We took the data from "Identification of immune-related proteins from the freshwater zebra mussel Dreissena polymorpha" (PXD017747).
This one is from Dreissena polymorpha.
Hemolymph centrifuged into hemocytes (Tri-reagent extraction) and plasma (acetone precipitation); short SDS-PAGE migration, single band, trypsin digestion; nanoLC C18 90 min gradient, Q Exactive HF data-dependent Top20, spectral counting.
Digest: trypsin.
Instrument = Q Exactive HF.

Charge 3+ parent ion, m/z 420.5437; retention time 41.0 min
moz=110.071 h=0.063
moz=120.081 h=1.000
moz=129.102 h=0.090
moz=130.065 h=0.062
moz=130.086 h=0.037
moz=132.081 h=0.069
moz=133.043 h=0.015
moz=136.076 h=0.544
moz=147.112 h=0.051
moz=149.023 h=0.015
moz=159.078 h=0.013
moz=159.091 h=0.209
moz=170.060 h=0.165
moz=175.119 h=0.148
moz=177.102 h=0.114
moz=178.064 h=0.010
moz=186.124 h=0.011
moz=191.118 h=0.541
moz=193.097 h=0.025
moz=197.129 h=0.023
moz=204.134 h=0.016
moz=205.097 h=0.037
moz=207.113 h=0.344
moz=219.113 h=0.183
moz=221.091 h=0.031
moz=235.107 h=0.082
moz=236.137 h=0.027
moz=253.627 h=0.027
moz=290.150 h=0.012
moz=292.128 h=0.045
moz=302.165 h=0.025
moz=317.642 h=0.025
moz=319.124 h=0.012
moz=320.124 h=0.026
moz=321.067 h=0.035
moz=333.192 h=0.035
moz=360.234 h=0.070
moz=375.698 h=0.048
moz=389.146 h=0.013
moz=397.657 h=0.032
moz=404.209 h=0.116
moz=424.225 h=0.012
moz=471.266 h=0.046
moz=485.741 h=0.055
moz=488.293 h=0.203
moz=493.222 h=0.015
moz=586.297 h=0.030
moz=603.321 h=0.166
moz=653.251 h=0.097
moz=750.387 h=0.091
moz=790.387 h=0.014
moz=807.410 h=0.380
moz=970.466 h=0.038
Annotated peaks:
  120.081 immonium F
  136.076 immonium Y
  175.119 y1
  177.102 int GF-CO
  186.124 int GK
  191.118 a2
  193.097 int YG-CO
  205.097 int GF
  207.113 int AY-CO
  219.113 b2
  221.091 int YG
  235.107 int AY
  236.137 y4-NH3^2+
  290.150 b3
  292.128 int AYG
  302.165 y5^2+
  320.124 int GFD
  360.234 y3
  375.698 y6^2+
  404.209 y7^2+
  471.266 y4-NH3
  485.741 y8^2+
  488.293 y4
  586.297 y5-NH3
  603.321 y5
  750.387 y6
  790.387 y7-NH3
  807.410 y7
  970.466 y8
Proposed peptide: AFAYGFDQGKR, probability 0.99
Mods: none | Matched intensity: 80% | Cleavages seen: 8 of 10 | Measured neutral mass: 1258.609 Da | Order not fixed by the main ion series: A1-F2, G9-K10